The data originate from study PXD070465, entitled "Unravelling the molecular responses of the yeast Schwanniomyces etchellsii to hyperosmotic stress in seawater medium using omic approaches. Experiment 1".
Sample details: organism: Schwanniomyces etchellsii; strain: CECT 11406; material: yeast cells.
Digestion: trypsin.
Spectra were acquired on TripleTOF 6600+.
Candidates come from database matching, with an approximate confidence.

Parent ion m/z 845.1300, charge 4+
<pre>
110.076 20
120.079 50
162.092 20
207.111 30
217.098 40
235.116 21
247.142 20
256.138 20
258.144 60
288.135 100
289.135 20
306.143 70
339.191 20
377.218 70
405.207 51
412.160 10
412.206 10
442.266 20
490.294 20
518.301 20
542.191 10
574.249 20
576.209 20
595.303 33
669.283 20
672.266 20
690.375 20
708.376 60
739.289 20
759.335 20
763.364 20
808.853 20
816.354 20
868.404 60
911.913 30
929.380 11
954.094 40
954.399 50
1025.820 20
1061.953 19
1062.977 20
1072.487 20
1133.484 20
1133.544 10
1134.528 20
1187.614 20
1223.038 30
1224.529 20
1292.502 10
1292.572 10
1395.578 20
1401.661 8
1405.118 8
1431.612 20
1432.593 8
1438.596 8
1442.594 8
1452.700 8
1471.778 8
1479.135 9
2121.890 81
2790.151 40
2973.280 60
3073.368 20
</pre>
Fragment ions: 120.079 imm(F), 207.111 a2, 217.098 b2-H2O, 235.116 internal HP, 258.144 internal SAV, 288.135 b3-H2O, 306.143 b3, 377.218 a4, 405.207 b4, 518.301 b5, 595.303 y5, 690.375 b7, 763.364 y14^2, 868.404 y8, 1133.544 y10, 1223.038 y21^2, 1431.612 b26-H2O^2, 2121.890 y19, 2973.280 y26
Top candidate: FSAVIATQDWHPSDHC(cam)SFASQHGSEPYTSK (prob. 0.90)
Modified residues: carbamidomethylation on C16; Chemical formula: C148H209N41O49S; Matched intensity: 49%; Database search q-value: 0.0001